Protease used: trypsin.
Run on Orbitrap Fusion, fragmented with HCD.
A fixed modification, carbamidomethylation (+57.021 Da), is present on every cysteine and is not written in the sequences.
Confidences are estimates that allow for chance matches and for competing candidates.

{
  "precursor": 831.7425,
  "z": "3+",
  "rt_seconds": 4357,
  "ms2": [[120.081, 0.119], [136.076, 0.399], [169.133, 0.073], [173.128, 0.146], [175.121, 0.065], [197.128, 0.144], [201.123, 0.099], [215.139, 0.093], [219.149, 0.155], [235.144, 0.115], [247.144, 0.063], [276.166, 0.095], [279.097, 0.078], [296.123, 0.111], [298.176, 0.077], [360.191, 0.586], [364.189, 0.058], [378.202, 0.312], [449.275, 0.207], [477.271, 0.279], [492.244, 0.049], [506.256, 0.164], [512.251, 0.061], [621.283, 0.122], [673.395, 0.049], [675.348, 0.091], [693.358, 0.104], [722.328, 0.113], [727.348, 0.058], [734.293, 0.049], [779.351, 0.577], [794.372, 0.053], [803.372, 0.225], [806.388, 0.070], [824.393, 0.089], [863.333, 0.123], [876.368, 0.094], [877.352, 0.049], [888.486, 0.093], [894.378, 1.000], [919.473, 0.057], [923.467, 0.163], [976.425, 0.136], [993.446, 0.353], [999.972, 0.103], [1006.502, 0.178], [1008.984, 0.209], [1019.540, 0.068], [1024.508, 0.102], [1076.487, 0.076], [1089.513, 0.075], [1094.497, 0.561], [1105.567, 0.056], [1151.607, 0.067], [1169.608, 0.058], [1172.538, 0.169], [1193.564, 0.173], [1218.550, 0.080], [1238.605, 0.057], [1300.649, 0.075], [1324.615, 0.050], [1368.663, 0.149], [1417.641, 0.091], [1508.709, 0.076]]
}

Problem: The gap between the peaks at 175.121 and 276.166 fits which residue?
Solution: The separation is 101.045, consistent with threonine (T) at residue mass 101.048.

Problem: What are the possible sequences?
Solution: ITYVPVTGGPPSMVTVDGTDTETR (99%)

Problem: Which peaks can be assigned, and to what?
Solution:
- y1 +R, 175.121
- y2 +T, 276.166
- y4 +TE, 506.256
- y5 +D, 621.283
- y6 +T, 722.328
- y7 +G, 779.351
- y8 +D, 894.378
- y9 +V, 993.446
- y10 +T, 1094.497
- y11 +V, 1193.564
- y12 +M, 1324.615
- y15++ +PPS, 803.372
- y20++, 1008.984
- b2 +IT, 215.139
- b3 +Y, 378.202
- b4 +V, 477.271
- b6 +PV, 673.395
- b9 +TGG, 888.486
- b12 +PPS, 1169.608
- b13 +M, 1300.649
- y8-H2O, 876.368
- y8-NH3, 877.352
- y9-NH3, 976.425
- y10-H2O, 1076.487
- y15-H2O++, 794.372
- y20-H2O++, 999.972
- b2-H2O, 197.128
- b3-H2O, 360.191
- b12-H2O, 1151.607
- a4, 449.275
- VT-CO internal, 173.128
- VT internal, 201.123
- PVT internal, 298.176
- TYV internal, 364.189
- PPSMV internal, 512.251
- imm Y, 136.076

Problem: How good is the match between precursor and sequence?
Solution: The calculated value is m/z 831.7441, and the resulting error is -1.9 ppm.

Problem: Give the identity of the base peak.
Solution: m/z 894.378: y8, the last 8 residues (DGTDTETR), charge 1+.

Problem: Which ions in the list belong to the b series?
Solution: b2, b3, b4, b6, b9, b12 and b13.

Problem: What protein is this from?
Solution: Tenascin (Tnc, A0A8I6ARC1), residues 1743 to 1766; it is shared, with other genes numbering 5.